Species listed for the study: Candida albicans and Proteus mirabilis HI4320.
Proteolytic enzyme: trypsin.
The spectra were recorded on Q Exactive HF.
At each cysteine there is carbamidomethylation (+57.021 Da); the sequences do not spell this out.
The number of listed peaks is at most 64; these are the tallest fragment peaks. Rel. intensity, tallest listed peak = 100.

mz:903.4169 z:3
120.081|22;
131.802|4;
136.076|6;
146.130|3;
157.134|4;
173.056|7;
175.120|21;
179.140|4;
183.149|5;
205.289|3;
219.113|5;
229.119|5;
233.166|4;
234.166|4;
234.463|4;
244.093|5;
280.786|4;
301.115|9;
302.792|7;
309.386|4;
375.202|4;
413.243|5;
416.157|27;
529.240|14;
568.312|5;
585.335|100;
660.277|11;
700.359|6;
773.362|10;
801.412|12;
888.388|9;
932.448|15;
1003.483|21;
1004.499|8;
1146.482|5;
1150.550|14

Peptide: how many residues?
The peptide is 23 residues long.

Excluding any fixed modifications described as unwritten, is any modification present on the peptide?
No, none to report.

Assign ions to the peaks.
175.120	y1
375.202	y3
585.335	y5
700.359	y6
801.412	y7
932.448	y8
1003.483	y9
1150.550	y10
416.157	b3
529.240	b4
660.277	b5
773.362	b6
888.388	b7
568.312	y5-NH3
173.056	internal GD
219.113	internal FA
229.119	internal LD
244.093	internal DQ
301.115	internal QGD
120.081	imm F
136.076	imm Y

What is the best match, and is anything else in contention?
1. DYHLMLDEQGDQLFAMTDPIAER - confident, 99%

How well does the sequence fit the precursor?
By calculation the m/z is 903.4159, which means an error of +1.1 ppm.

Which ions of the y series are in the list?
y1, y3, y5, y6, y7, y8, y9 and y10.

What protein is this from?
Ferritin-like protein (PMI1804, B4EZH1, Proteus mirabilis), residues 68 to 90.